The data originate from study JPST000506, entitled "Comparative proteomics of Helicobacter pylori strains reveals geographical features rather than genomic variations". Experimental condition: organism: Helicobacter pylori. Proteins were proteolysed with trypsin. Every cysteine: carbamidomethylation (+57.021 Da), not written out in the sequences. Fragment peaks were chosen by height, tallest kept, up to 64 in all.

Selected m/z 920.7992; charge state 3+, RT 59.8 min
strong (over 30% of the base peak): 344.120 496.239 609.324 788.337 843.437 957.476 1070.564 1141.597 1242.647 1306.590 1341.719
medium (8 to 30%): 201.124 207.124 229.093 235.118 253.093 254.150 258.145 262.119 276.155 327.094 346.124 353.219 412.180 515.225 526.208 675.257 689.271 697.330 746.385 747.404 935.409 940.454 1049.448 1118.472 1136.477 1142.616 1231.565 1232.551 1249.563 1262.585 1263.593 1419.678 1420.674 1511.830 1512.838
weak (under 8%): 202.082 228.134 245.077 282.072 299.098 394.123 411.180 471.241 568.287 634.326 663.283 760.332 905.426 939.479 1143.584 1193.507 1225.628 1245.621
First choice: ICHDYVFNSIGIVTALNPHIGYEK, 99%
Modifications: only the fixed ones | Formula: C126H190N32O36S | Theoretical neutral mass: 2759.3741 Da | Precursor error: +0.6 ppm | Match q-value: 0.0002 | Taxon: Helicobacter pylori | Residues the ladder does not order: I1-H3, G21-Y22, E23-K24
Assignments:
201.124 → int SI
202.082 → int NS
207.124 → int PH-CO
228.134 → int LN
235.118 → int PH
253.093 → int HD
258.145 → y2-H2O
262.119 → int FN
276.155 → y2
411.180 → b3
471.241 → int HIGY
496.239 → y4
515.225 → int HDYV
526.208 → b4
568.287 → int PHIGY
609.324 → y5
689.271 → b5
697.330 → int PHIGYE
746.385 → y6
747.404 → y14-H2O 2+
788.337 → b6
843.437 → y7
935.409 → b7
939.479 → y8-H2O
940.454 → y8-NH3
957.476 → y8
1049.448 → b8
1070.564 → y9
1118.472 → b9-H2O
1136.477 → b9
1141.597 → y10
1142.616 → y10 isotope
1225.628 → y11-NH3
1231.565 → b10-H2O
1232.551 → b10-NH3
1242.647 → y11
1249.563 → b10
1306.590 → b11
1341.719 → y12
1419.678 → b12
1420.674 → b12 isotope
1511.830 → y14
1512.838 → y14 isotope